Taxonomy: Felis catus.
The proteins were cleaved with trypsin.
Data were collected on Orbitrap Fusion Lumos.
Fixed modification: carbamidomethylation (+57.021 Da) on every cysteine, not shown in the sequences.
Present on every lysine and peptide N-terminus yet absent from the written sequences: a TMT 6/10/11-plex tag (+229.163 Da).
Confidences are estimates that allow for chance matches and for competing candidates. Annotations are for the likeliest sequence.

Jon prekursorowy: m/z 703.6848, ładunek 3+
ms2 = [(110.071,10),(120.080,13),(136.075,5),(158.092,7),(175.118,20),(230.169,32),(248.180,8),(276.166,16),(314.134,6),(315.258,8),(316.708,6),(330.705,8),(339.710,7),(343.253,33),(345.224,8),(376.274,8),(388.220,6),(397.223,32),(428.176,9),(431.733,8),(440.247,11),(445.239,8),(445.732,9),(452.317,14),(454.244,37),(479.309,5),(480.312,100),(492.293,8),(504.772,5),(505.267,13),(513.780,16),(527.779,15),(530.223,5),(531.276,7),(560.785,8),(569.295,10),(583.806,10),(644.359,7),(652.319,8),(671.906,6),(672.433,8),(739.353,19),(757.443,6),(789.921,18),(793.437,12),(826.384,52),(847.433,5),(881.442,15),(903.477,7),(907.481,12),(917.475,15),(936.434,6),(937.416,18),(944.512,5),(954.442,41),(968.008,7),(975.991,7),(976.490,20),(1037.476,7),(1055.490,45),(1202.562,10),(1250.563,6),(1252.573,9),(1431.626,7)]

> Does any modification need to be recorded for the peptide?
None.

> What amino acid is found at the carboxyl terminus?
Arginine, R.

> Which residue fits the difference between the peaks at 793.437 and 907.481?
The difference is 114.044, which corresponds to asparagine (N), residue mass 114.043.

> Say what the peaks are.
y1	175.118
y3	345.224
y4	492.293
y5	652.319
y6	739.353
y7	826.384
y8	954.442
y9	1055.490
y10	1202.562
y12	1431.626
b1	343.253
b2	480.312
b4++	339.710
b5	793.437
b5++	397.223
b6	907.481
b6++	454.244
b7++	527.779
y1-NH3	158.092
y8-H2O	936.434
y8-NH3	937.416
y9-H2O	1037.476
b4-H2O++	330.705
b5-H2O++	388.220
b6-H2O++	445.239
b6-NH3++	445.732
b8-H2O++	569.295
a1	315.258
a2	452.317
internal-PTD	314.134
internal-PTDN	428.176
H immonium	110.071
F immonium	120.080
tag ion	230.169

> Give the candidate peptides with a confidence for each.
1. LHPTDNFTQSSCFGLR | 99%

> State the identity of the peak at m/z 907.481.
m/z 907.481 is assigned as b6, that is, the first 6 residues (LHPTDN), charge 1+.

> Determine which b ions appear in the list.
b1, b2, b4, b5, b6 and b7.

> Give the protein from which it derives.
Phenazine biosynthesis like protein domain containing (PBLD, A0ABI7ZBV2), residues 53 to 68.

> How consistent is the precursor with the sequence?
The m/z calculates to 703.6843, so the error is +0.6 ppm.